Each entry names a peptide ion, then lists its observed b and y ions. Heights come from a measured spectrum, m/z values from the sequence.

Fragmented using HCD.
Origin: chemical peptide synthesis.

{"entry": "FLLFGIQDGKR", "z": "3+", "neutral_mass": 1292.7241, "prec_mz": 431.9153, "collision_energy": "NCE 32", "mzs": [175.119,261.160,302.164,358.706,360.235,387.217,460.751,475.262,517.293,603.321,716.405,773.426,920.495], "intensities": [20,42,5,10,36,26,48,24,10,66,13,100,36], "label": ["y1+","b2+","y5++","y6++","y3+","y7++","y8++","y4+","y9++","y5+","y6+","y7+","y8+"]}

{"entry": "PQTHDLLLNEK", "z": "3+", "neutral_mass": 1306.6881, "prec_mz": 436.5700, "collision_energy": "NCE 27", "mzs": [147.113,226.119,232.616,276.155,290.130,327.166,346.672,365.229,390.198,403.214,459.756,464.225,491.272,503.282,541.796,579.252,605.825,616.366,692.336,729.451,805.420,844.477,918.504], "intensities": [38,10,24,8,100,8,57,6,27,17,8,9,12,69,23,37,16,60,20,14,11,18,7], "label": ["y1+","b2+","b4++","y2+","b5++","b3+","b6++","y6++","y3+","b7++","b8++","b4+","y8++","y4+","y9++","b5+","y10++","y5+","b6+","y6+","b7+","y7+","b8+"]}

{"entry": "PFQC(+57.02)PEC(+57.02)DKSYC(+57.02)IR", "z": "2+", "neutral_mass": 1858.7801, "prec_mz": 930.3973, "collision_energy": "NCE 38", "mzs": [175.119,245.128,288.203,373.187,448.234,533.218,551.244,611.297,615.766,664.292,698.329,744.307,826.424,941.451,1101.482,1230.524,1327.577,1487.608,1615.666], "intensities": [20,56,7,48,10,8,6,12,4,18,23,7,73,14,27,12,100,24,4], "label": ["y1+","b2+","y2+","b3+","y3+","b4+","y8++","y4+","y9++","y10++","y5+","y11++","y6+","y7+","y8+","y9+","y10+","y11+","y12+"]}

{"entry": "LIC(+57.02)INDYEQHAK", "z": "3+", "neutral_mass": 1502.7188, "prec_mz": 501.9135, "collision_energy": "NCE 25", "mzs": [147.113,218.150,227.175,355.209,387.206,388.190,445.704,483.267,500.290,502.725,559.267,612.310,639.283,679.314,695.825,729.360,775.373,890.400,892.423,1004.443,1117.527], "intensities": [3,3,14,3,5,3,1,5,1,6,10,7,100,1,19,3,5,5,1,17,2], "label": ["y1+","y2+","b2+","y3+","b3+","y6++","y7++","y4+","b4+","y8++","y9++","y5+","y10++","b11++","y11++","b6+","y6+","y7+","b7+","y8+","y9+"]}

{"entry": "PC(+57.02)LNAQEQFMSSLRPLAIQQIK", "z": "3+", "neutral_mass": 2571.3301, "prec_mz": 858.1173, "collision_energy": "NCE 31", "mzs": [147.113,258.091,260.197,371.175,388.255,485.218,516.314,556.255,629.398,633.898,677.414,684.313,742.935,813.356,816.469,831.890,880.498,910.572,945.019,972.477,1009.049,1029.019,1044.567,1088.483,1101.589,1158.131,1238.146], "intensities": [29,100,27,33,9,20,8,17,5,6,14,12,12,5,8,5,20,12,33,21,47,13,51,9,49,49,13], "label": ["y1+","b2+","y2+","b3+","y3+","b4+","y4+","b5+","y5+","y11++","y12++","b6+","y13++","b7+","y14++","b14++","y15++","y8+","y16++","b17++","y17++","b18++","y18++","b9+","y19++","y20++","y21++"]}

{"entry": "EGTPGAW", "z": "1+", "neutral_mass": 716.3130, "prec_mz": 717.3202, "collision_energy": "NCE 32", "mzs": [205.097,276.134,333.156,430.208,513.230,531.256], "intensities": [4,9,3,100,12,4], "label": ["y1+","y2+","y3+","y4+","b6+","y5+"]}

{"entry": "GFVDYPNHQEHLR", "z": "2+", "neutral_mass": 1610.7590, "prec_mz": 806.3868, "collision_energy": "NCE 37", "mzs": [175.119,205.097,288.203,304.166,410.215,419.193,425.262,515.763,554.305,597.294,682.363,819.422,933.465,1030.518,1058.469,1193.581,1308.608], "intensities": [18,38,7,12,13,16,18,27,12,14,21,19,19,100,2,16,14], "label": ["y1+","b2+","y2+","b3+","y6++","b4+","y3+","y8++","y4+","y9++","y5+","y6+","y7+","y8+","b9+","y9+","y10+"]}

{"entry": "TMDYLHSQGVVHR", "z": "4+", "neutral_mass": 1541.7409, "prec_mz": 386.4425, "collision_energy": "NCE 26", "mzs": [156.593,175.119,206.127,233.095,255.661,284.172,307.167,312.178,344.861,348.122,348.201,391.717,399.216,411.246,437.558,460.246,481.238,510.315,511.186,516.789,517.224,567.336,598.320,655.834,695.395,782.427,919.486,1032.570,1033.441], "intensities": [11,34,20,12,4,6,11,64,9,4,2,13,12,100,32,74,6,10,1,52,2,41,32,74,13,51,8,2,2], "label": ["y2++","y1+","y3++","b2+","y4++","y5++","y8+++","y2+","y9+++","b3+","y6++","y7++","y10+++","y3+","y11+++","y8++","y12+++","y4+","b4+","y9++","b9++","y5+","y10++","y11++","y6+","y7+","y8+","y9+","b9+"]}

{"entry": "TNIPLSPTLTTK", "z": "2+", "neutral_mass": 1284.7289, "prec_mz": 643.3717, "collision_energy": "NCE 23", "mzs": [147.113,216.098,248.160,329.182,349.208,426.235,462.292,479.284,535.826,539.319,626.351,660.393,747.425,860.509,957.562,1070.646], "intensities": [1,71,1,30,1,1,1,23,12,1,2,5,5,4,100,4], "label": ["y1+","b2+","y2+","b3+","y3+","b4+","y4+","y9++","y10++","b5+","b6+","y6+","y7+","y8+","y9+","y10+"]}

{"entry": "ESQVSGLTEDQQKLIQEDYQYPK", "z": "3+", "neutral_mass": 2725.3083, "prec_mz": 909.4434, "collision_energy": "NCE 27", "mzs": [147.113,217.082,244.166,345.140,407.229,444.209,531.241,535.287,535.743,588.262,592.285,698.351,701.346,712.875,715.842,772.384,776.904,802.394,813.378,828.926,840.933,898.447,931.437,942.420,957.476,962.968,1013.492,1014.990,1070.034,1070.479,1098.545,1142.061,1183.563,1191.595,1255.624,1296.647,1302.581,1424.742,1552.801,1656.844,1680.859], "intensities": [1,2,17,24,7,12,4,2,1,1,1,9,4,3,1,2,1,1,5,1,4,9,1,9,1,10,40,5,11,30,49,100,12,30,3,6,1,2,1,1,1], "label": ["y1+","b2+","y2+","b3+","y3+","b4+","b5+","y4+","y8++","b6+","y9++","y5+","b7+","y11++","b13++","b14++","y12++","b8+","y6+","b15++","y13++","y14++","b9+","y7+","b17++","y15++","y16++","b18++","y17++","y8+","y18++","y19++","y9+","y20++","y21++","y10+","b12+","y11+","y12+","b15+","y13+"]}